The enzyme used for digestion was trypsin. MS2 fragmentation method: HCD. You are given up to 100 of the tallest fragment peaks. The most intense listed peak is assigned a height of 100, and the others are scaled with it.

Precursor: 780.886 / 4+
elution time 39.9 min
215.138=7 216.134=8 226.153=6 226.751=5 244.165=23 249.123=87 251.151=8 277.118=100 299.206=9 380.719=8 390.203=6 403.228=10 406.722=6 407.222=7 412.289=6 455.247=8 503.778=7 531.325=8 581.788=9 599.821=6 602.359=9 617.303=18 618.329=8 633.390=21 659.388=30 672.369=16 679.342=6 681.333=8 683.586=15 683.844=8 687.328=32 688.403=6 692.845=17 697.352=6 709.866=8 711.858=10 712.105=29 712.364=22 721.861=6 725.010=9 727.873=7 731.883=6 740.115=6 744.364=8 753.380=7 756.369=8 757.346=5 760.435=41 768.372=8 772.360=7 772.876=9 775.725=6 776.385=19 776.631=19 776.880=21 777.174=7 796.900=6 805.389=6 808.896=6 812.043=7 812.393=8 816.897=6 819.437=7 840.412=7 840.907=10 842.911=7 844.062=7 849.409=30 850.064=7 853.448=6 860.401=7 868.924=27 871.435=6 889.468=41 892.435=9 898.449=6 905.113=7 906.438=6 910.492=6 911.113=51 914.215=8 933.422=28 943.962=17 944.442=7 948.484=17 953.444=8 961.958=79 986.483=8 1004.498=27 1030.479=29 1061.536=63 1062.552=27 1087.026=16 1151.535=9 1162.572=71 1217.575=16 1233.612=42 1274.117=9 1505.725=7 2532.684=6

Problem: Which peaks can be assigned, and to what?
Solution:
ion	m/z
y3+ +VER	403.23
y4+ +K	531.33
y5+ +A	602.36
y6+ +G	659.39
y7+ +T	760.44
y7++	380.72
y8+ +E	889.47
y9+ +D	1004.50
y10+ +G	1061.54
y11+ +T	1162.57
y11++	581.79
y12+ +A	1233.61
y12++	617.30
y14++ +GK	709.87
y15++ +S	753.38
y16++ +S	796.90
y17++ +S	840.41
y18++ +G	868.92
y20++ +GE	961.96
y21++ +H	1030.48
y21+++	687.33
y22++ +L	1087.03
y22+++	725.01
y23++ +E	1151.54
y25+++ +LM	849.41
y27+++ +GK	911.11
y27++++	683.59
y28++++ +L	711.86
b2+ +FE	277.12
b3+ +L	390.20
b6+ +GKL	688.40
b7+ +M	819.44
b8+ +E	948.48
b10++ +LH	599.82
b12++ +GE	692.85
y9-H2O+	986.48
y15-H2O++	744.36
y18-NH3++	860.40
y20-NH3++	953.44
b12-H2O++	683.84
b13-H2O++	712.36
b14-NH3++	756.37
b16-H2O++	842.91
a2+	249.12
parent-H2O++++	776.39
parent-NH3++++	776.63
internal-LH	251.15
internal-LGK	299.21
internal-LGKL	412.29
y28++++ isotope	712.11
parent-NH3++++ isotope	776.88
y17++ isotope	840.91

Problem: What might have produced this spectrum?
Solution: FELGKLMELHGEGSSSGKATGDETGAKVER
Posterior probability: 0.99
Could also be: none found